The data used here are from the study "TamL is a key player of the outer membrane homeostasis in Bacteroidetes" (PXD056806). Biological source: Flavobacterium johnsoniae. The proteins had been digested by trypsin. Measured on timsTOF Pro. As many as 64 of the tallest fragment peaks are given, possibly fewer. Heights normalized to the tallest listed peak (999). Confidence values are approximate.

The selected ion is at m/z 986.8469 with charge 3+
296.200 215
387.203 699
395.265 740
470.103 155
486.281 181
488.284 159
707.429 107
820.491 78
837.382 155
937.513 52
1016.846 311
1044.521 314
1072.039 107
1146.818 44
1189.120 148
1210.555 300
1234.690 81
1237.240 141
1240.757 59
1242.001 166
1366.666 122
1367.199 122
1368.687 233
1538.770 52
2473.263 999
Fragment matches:
y(6)	707.429
y(7) +I	820.491
y(22)	2473.263
y(24)(2+) +C[+57.0215]V	1366.666
b(3) +IIC[+57.0215]	387.203
b(4) +V	486.281
Best candidate: IIC[+57.0215]VPVSDPIWNSLNDLSDINPHLVK, 0.60
Precursor neutral mass: 2957.519 Da